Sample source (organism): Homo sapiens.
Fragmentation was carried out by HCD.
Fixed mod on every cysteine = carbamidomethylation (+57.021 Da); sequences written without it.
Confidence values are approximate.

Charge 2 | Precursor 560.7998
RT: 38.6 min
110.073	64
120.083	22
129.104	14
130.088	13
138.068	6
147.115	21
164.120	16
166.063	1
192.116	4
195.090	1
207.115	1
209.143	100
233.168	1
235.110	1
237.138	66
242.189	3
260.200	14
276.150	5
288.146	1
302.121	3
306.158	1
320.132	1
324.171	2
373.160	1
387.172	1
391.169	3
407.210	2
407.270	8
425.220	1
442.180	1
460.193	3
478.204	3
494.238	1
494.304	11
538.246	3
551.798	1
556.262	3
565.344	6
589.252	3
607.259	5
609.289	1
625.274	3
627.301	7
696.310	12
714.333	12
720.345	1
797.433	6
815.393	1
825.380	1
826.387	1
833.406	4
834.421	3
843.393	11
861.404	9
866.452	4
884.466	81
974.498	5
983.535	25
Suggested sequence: HVSTMASFLK
Conf.: very strong, 99%
Modifications: none | Formula: C50H81N13O14S | Calculated monoisotopic mass: 1119.5747 Da | Error: +9.3 ppm | Share of listed intensity explained: 87% | Protein match: Drebrin-like protein (DBNL, Q9UJU6) | Precursor neutral mass: 1119.585 Da
Identified fragments:
a2 209.143
y8 884.466
b2 237.138
immonium H 110.073
y9 983.535
immonium F 120.083
y1 147.115
y2 260.200
y1-H2O 129.104
y1-NH3 130.088
b7 714.333
y4 494.304
b8-H2O 843.393
b8 861.404
y3 407.270
b6 627.301
y7 797.433
y5 565.344
b9 974.498
a8 833.406
y8-H2O 866.452
int. STMA 391.169
int. STM-H2O 302.121
b5 556.262
y2-H2O 242.189
b5-H2O 538.246
b4-H2O 407.210
b3 324.171
int. SF 235.110
prec-H2O^2 551.798
b4 425.220
int. STM 320.132
b6-H2O 609.289
b3-H2O 306.158
int. SF-CO 207.115